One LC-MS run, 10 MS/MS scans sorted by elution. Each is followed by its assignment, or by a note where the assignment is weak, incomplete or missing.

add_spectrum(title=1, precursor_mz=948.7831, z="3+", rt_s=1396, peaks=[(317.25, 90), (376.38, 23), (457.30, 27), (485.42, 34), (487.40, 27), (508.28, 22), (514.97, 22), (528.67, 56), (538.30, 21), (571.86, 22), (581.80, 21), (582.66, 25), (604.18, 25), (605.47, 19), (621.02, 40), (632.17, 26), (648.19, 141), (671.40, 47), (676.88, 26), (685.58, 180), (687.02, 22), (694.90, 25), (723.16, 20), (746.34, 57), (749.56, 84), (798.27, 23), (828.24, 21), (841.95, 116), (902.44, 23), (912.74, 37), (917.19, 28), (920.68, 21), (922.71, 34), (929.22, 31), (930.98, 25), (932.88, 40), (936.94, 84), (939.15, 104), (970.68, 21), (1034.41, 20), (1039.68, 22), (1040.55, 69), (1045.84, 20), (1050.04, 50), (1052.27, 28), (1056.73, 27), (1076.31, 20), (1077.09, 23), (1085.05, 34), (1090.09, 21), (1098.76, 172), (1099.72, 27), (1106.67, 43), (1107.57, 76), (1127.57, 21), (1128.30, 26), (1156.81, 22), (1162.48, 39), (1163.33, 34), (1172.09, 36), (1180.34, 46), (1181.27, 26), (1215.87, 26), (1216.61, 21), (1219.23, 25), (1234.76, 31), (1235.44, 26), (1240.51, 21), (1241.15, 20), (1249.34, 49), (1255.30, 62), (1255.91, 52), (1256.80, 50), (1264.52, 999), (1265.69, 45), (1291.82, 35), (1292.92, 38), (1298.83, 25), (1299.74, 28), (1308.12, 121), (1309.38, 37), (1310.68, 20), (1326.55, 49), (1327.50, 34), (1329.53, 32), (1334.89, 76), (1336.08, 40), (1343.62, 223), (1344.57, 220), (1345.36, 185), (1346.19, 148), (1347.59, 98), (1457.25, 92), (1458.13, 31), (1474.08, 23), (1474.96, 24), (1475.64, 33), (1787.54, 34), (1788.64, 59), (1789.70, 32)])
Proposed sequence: (+229.16)-SPAFGGPGRPSEQ(+0.98)PSPC(+57.02)QEGSQGGSR (80%); other (20%)
Annotated peaks: {"648.19": "y7", "1475.64": "y14", "1788.64": "y17", "1050.04": "y20^2+", "1264.52": "y25^2+", "317.25": "b1", "746.34": "b6", "528.67": "b9^2+", "1240.51": "b11", "685.58": "b12^2+", "749.56": "b13^2+", "841.95": "b15^2+", "1034.41": "b18^2+", "1098.76": "b19^2+", "1127.57": "b20^2+", "457.30": "a3", "1789.70": "y17 isotope"}

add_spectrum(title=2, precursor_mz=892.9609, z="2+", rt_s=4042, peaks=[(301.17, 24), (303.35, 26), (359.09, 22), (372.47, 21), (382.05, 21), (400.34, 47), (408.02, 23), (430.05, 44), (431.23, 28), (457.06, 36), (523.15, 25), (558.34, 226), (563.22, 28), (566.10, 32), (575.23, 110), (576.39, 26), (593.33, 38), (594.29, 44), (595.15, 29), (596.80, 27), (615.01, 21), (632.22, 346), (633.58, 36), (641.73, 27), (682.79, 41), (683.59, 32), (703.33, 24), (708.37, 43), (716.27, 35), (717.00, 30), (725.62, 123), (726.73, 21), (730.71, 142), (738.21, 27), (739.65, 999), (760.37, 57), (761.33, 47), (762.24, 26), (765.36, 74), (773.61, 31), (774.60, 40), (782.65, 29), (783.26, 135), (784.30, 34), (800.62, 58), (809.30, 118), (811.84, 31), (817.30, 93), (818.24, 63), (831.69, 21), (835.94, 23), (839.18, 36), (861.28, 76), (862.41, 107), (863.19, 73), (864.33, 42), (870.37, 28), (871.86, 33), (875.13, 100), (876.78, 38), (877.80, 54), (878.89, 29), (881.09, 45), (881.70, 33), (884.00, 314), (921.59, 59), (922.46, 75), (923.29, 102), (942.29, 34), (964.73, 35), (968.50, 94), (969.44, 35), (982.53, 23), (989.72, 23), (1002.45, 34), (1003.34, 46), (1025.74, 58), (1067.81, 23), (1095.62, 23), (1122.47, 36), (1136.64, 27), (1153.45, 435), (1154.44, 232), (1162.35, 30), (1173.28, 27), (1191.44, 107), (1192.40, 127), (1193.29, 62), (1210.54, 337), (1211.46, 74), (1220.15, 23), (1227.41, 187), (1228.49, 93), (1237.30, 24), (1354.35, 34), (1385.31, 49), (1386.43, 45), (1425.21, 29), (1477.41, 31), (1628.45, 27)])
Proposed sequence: (+229.16)-AVGTPGANAGGAGPGISAM (99%)
Chemical formula: C72[13C]4H126N21[15N]O25S | Precursor mass error: -1.0 ppm | Organism: Mus musculus
Annotated peaks: {"575.23": "y6", "632.22": "y7", "703.33": "y8", "760.37": "y9", "817.30": "y10", "1002.45": "y12", "1227.41": "y15", "301.17": "b1", "400.34": "b2", "558.34": "b4", "783.26": "b7", "968.50": "b9", "1153.45": "b12", "1210.54": "b13", "870.37": "y11-H2O", "765.36": "b7-H2O", "1192.40": "b13-H2O", "884.00": "prec-H2O^2+", "576.39": "y6 isotope", "784.30": "b7 isotope", "818.24": "y10 isotope", "969.44": "b9 isotope", "1154.44": "b12 isotope", "1193.29": "b13-H2O isotope", "1211.46": "b13 isotope", "1228.49": "y15 isotope"}

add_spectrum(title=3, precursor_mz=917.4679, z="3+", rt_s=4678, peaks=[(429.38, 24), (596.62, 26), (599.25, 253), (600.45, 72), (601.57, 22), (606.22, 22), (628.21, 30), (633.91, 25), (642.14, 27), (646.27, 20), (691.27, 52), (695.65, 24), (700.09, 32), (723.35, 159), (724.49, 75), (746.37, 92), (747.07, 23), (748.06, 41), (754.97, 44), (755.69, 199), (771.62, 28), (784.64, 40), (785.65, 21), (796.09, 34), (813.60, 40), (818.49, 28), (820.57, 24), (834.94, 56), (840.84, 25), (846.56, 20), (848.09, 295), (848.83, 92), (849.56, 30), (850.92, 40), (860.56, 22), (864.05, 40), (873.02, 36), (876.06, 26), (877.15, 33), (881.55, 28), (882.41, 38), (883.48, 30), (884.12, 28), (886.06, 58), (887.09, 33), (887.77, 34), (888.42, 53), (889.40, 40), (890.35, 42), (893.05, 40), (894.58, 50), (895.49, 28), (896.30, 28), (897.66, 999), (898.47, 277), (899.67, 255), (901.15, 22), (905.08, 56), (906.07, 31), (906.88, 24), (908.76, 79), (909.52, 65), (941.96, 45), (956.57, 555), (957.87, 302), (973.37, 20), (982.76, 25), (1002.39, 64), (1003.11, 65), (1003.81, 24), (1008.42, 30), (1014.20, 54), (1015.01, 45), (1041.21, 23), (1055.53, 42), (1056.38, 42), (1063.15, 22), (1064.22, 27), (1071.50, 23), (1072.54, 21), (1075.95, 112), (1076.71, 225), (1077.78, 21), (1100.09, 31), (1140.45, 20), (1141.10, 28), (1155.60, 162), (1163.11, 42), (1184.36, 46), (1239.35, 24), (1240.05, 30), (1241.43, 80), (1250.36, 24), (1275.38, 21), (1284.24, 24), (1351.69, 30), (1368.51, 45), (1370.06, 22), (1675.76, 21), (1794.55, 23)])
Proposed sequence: (+229.16)-ENLHPQSSC(+57.02)VQGQVPIFPETPR as its M+1 isotope (50%); (+229.16)-ENLHPQSSC(+57.02)VQGQ(+0.98)VPIFPETPR (15%); (+229.16)-ENLHPQSSC(+57.02)VQ(+0.98)GQVPIFPETPR (10%); (+229.16)-ENLHPQ(+0.98)SSC(+57.02)VQGQVPIFPETPR (5%); other (20%)
Organism: Mus musculus
Annotated peaks for the leading candidate: {"599.25": "y5", "746.37": "y6", "956.57": "y8", "1055.53": "y9", "1014.20": "y18^2+", "723.35": "b4", "820.57": "b5", "755.69": "b11^2+", "848.09": "b13^2+", "897.66": "b14^2+", "1075.95": "b17^2+", "848.83": "y15-H2O^2+", "724.49": "b4 isotope"}

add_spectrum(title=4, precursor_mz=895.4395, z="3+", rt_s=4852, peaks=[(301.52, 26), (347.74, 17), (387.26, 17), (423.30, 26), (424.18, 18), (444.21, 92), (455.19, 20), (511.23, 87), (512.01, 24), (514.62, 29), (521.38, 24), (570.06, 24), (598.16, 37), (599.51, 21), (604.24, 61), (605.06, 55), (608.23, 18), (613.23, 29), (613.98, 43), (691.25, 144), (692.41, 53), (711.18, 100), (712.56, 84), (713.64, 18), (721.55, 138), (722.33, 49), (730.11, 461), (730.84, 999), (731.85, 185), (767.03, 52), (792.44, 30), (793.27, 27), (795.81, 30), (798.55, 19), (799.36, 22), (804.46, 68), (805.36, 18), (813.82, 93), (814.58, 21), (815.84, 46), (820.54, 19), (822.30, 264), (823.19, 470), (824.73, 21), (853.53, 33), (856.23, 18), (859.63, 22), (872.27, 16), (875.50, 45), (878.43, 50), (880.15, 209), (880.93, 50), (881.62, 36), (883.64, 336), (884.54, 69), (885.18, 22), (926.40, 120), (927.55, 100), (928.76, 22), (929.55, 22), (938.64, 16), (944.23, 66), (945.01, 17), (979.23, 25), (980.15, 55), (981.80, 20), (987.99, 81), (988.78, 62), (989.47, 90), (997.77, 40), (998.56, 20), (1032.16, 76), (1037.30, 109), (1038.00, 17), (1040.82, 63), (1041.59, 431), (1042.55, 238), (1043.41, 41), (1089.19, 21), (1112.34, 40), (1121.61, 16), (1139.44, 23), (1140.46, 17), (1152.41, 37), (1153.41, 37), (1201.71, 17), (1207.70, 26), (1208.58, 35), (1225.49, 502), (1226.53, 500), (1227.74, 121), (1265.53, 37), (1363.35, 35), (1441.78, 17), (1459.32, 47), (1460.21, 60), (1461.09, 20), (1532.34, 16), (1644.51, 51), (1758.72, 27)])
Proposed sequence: (+229.16)-APISLSQDPSPPLN(+0.98)GSTTSC(+57.02)GPDR (99%)
Chemical formula: C109[13C]4H183N30[15N]O42S | Precursor mass error: +0.2 ppm | Organism: Mus musculus
Annotated peaks: {"444.21": "y4", "604.24": "y5", "691.25": "y6", "1037.30": "y10", "1152.41": "y11", "1265.53": "y12", "730.11": "y14^2+", "822.30": "y16^2+", "1758.72": "y17", "880.15": "y17^2+", "511.23": "b3", "598.16": "b4", "711.18": "b5", "926.40": "b7", "1225.49": "b10", "767.03": "b13^2+", "1208.58": "b10-NH3", "721.55": "y14-H2O^2+ or y14-NH3^2+", "813.82": "y16-NH3^2+ or y16-H2O^2+", "692.41": "y6 isotope"}

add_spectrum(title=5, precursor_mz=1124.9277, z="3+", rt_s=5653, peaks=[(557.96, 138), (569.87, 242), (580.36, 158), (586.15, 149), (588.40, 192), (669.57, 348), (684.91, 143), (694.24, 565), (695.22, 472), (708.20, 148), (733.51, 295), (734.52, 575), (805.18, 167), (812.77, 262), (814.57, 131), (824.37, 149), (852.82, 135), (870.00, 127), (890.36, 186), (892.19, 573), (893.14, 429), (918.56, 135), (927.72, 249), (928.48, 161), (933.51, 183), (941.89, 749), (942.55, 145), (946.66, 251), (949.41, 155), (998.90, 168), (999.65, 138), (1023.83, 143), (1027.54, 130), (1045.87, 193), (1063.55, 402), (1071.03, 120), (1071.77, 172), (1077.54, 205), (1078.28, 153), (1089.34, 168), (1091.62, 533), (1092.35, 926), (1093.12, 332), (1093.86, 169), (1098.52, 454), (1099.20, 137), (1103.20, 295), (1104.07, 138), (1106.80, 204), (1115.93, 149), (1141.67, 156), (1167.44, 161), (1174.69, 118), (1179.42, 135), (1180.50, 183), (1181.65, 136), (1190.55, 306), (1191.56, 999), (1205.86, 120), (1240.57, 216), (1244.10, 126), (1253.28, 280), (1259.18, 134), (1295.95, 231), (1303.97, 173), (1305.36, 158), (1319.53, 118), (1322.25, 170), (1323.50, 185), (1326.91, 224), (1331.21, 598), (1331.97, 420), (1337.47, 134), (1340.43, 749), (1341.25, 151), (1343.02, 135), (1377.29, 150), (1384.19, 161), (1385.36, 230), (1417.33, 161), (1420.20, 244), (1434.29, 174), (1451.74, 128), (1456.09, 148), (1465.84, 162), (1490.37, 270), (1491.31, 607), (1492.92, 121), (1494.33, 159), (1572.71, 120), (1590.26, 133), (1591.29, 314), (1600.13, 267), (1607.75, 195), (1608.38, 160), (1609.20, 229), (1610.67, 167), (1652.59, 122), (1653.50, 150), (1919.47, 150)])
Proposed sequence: (+229.16)-ANGNPK(+229.16)PTVQWMVNGEPLQ(+0.98)SAPPNPNR (50%); (+229.16)-ANGNPK(+229.16)PTVQWMVN(+0.98)GEPLQSAPPNPNR (15%); other (35%)
Annotated peaks for the leading candidate: {"694.24": "y6", "1191.56": "y11", "586.15": "b4", "669.57": "b9^2+", "1465.84": "b10", "733.51": "b10^2+", "892.19": "b12^2+", "941.89": "b13^2+", "1091.62": "b16^2+", "1340.43": "b21^2+", "1494.33": "b24^2+", "1600.13": "b26^2+", "1331.21": "b21-H2O^2+"}

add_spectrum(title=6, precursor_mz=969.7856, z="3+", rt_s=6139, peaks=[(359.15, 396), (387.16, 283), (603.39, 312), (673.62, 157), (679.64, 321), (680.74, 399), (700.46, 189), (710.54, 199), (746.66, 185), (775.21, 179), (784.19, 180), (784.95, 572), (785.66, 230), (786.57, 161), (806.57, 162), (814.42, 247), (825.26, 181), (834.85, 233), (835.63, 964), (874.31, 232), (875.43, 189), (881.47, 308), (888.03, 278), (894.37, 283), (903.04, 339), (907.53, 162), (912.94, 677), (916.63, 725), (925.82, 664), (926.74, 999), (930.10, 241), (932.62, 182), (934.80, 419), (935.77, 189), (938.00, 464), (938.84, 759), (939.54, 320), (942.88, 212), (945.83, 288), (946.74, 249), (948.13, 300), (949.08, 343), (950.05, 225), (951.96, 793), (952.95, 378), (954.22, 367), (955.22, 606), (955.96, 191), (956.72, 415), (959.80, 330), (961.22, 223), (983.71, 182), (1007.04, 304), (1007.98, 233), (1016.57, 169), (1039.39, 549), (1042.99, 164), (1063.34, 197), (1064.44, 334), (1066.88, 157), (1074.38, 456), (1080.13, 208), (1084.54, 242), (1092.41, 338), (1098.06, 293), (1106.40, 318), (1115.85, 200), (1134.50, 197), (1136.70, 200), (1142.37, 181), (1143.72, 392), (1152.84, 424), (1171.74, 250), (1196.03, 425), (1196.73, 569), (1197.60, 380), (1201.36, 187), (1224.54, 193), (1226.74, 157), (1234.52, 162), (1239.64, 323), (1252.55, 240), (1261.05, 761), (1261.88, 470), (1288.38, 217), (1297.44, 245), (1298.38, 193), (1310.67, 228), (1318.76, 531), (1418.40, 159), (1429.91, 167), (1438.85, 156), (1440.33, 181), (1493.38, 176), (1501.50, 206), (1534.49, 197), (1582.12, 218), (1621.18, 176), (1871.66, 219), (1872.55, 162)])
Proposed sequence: (+229.16)-EPFSGPTFMSQETSLGSSQYEDPR as its M+1 isotope (75%); (+229.16)-EPFSGPTFMSQETSLGSSQ(+0.98)YEDPR (5%); other (20%)
Annotated peaks for the leading candidate: {"387.16": "y3", "894.37": "y7", "1152.84": "y21^2+", "359.15": "b1", "603.39": "b3", "1092.41": "b8", "1310.67": "b10", "1438.85": "b11", "834.85": "b13^2+", "934.80": "b15^2+", "1007.04": "b17^2+", "1196.03": "b20^2+", "1261.05": "b21^2+", "1134.50": "y10-NH3"}

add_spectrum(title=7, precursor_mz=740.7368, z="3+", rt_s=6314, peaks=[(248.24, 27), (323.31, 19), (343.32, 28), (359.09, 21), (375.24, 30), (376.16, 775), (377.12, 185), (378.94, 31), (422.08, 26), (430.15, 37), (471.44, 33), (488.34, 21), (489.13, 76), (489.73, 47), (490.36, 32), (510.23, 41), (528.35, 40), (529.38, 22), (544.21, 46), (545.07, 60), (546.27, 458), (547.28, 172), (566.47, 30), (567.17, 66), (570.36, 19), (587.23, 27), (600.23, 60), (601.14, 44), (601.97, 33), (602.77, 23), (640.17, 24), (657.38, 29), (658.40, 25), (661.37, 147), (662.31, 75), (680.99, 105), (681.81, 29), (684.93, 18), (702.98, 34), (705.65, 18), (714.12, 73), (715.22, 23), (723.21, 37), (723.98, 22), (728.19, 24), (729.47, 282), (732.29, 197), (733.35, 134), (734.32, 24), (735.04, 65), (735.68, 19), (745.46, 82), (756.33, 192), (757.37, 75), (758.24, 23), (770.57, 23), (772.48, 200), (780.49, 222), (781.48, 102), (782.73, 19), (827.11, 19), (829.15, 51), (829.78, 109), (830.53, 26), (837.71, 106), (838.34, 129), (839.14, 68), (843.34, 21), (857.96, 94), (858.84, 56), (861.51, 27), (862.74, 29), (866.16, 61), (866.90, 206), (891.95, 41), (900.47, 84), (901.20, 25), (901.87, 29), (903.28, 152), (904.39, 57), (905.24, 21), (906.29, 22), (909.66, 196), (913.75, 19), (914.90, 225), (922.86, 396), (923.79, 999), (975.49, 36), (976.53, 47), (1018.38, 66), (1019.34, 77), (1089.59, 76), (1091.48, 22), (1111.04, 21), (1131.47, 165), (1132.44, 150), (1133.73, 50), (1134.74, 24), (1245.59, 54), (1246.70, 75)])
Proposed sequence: (+229.16)-IQEGVFDINNEAN(+0.98)GIK(+229.16) (99%)
Chemical formula: C92[13C]8H160N22[15N]2O32 | Precursor mass error: +2.1 ppm
Annotated peaks: {"376.16": "y1", "546.27": "y3", "661.37": "y4", "732.29": "y5", "861.51": "y6", "975.49": "y7", "1089.59": "y8", "600.23": "b3", "657.38": "b4", "756.33": "b5", "903.28": "b6", "1018.38": "b7", "1131.47": "b8", "1245.59": "b9", "780.49": "b12^2+", "838.34": "b13^2+", "922.86": "b15^2+", "843.34": "y6-H2O", "377.12": "y1 isotope", "547.28": "y3 isotope", "662.31": "y4 isotope", "757.37": "b5 isotope", "904.39": "b6 isotope"}

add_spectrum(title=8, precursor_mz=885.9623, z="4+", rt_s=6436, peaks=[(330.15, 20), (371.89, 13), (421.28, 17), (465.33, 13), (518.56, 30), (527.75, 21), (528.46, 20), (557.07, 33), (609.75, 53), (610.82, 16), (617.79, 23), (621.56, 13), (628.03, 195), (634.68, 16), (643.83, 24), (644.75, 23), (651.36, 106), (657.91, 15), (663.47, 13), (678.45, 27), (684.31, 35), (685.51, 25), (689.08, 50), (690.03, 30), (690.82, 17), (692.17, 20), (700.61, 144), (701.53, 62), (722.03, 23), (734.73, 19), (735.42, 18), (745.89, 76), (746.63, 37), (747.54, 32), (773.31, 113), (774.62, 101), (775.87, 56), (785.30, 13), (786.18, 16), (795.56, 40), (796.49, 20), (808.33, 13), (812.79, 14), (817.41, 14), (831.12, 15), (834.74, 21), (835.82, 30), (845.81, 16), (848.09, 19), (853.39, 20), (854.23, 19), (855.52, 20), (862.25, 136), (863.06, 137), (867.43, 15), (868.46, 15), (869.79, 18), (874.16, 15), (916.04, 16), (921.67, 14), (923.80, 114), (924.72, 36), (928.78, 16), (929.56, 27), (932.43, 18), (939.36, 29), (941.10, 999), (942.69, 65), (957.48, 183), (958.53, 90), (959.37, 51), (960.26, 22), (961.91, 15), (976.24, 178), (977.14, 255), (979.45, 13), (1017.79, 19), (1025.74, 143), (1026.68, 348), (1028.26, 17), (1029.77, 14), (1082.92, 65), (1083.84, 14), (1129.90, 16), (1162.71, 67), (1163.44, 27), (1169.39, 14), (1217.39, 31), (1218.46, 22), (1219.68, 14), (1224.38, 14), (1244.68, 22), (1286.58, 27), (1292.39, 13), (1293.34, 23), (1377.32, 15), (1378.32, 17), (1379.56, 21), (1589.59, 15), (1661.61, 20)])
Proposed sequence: (+229.16)-VVETDPSPYC(+57.02)IVAPDTVIHC(+57.02)EGEPIK(+229.16)R(+0.98) (60%); other (40%)
Annotated peaks: {"929.56": "y6", "941.10": "y14^2+", "628.03": "y14^3+", "976.24": "y15^2+", "651.36": "y15^3+", "1025.74": "y16^2+", "1082.92": "y17^2+", "862.25": "y20^3+", "923.80": "y22^3+", "773.31": "b5", "957.48": "b7", "855.52": "y5-NH3", "958.53": "b7 isotope"}

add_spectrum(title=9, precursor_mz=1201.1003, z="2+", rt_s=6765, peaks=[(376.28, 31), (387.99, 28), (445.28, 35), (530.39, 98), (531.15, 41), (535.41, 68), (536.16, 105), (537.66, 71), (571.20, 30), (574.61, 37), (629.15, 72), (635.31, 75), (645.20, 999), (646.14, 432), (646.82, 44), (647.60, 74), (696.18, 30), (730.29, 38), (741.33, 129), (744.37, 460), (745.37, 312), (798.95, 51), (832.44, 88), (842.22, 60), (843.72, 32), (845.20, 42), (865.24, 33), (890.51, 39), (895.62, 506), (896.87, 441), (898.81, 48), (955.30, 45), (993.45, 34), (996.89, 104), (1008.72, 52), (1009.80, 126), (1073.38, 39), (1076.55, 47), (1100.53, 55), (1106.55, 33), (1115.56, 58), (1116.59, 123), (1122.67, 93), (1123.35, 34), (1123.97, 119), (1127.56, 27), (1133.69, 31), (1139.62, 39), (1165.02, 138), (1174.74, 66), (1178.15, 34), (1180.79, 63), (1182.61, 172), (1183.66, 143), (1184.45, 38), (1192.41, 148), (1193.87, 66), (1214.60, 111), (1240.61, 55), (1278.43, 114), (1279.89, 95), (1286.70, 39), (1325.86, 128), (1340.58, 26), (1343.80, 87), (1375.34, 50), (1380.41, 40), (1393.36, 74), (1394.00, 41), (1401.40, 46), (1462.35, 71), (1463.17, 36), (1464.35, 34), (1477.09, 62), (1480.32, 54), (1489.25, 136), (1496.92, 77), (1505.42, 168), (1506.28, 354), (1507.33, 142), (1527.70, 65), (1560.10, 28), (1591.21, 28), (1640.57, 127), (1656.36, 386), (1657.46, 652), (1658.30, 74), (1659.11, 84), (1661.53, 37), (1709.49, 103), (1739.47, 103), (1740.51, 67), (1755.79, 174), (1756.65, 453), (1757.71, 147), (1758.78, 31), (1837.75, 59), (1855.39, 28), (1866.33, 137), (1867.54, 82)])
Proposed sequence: (+229.16)-WNDVPC(+57.02)NYNLPYVC(+57.02)K(+229.16) as its M+1 isotope (45%); (+229.16)-WNDVPC(+57.02)NYN(+0.98)LPYVC(+57.02)K(+229.16) (25%); (+229.16)-WN(+0.98)DVPC(+57.02)NYNLPYVC(+57.02)K(+229.16) (25%)
Annotated peaks for the leading candidate: {"376.28": "y1", "536.16": "y2", "635.31": "y3", "895.62": "y5", "1122.67": "y7", "1656.36": "y11", "1755.79": "y12", "530.39": "b2", "645.20": "b3", "744.37": "b4", "1115.56": "b7", "1278.43": "b8", "1505.42": "b10", "1192.41": "prec-NH3^2+", "646.14": "b3 isotope"}

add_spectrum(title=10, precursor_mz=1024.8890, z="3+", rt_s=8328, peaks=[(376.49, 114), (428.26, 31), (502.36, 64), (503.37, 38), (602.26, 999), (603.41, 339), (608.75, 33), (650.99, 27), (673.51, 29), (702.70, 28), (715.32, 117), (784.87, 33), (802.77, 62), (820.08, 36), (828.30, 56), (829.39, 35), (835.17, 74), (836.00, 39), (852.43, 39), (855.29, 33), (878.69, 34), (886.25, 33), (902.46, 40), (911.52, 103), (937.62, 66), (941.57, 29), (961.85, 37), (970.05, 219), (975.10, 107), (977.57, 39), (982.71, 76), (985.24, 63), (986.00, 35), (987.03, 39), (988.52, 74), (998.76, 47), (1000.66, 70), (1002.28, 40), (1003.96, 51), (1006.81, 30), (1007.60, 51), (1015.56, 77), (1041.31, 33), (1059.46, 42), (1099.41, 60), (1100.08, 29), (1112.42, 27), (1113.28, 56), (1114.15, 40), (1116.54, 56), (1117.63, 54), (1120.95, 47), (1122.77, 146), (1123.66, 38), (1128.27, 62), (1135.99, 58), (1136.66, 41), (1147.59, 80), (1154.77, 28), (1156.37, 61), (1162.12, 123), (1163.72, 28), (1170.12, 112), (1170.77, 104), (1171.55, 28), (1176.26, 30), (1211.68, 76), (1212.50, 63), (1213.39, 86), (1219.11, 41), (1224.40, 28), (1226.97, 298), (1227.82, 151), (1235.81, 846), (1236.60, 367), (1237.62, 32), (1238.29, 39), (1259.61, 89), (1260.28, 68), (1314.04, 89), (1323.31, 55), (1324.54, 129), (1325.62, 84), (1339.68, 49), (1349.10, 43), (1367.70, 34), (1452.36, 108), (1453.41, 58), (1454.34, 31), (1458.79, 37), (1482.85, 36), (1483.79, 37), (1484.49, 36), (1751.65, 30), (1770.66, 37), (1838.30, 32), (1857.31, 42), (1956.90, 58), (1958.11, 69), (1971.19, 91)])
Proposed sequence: (+229.16)-NSAPEQELLLQDTTSVSNSLLPEK(+229.16) as its M+1 isotope (65%); (+229.16)-NSAPEQELLLQ(+0.98)DTTSVSNSLLPEK(+229.16) (10%); (+229.16)-N(+0.98)SAPEQELLLQDTTSVSNSLLPEK(+229.16) (5%); other (20%)
Annotated peaks for the leading candidate: {"602.26": "y3", "715.32": "y4", "1116.54": "y8", "502.36": "b3", "985.24": "b7", "1211.68": "b9", "1324.54": "b10", "1122.77": "b19^2+", "1235.81": "b21^2+", "1170.12": "b20-H2O^2+", "1226.97": "b21-H2O^2+ or b21-NH3^2+", "603.41": "y3 isotope", "1212.50": "b9 isotope", "1325.62": "b10 isotope"}

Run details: The study covers Homo sapiens and Mus musculus. Conditions of this sample: material: hippocampus; tmt channels: Ubqln2 knockout and wild type littermates mixed; method: TMT10-plex SPS-MS3, Orbitrap Fusion; fraction: 2. Enzymatic digestion was performed using trypsin. Fragmentation | CID. Low-resolution MS/MS; allow 0.5 m/z on fragment masses.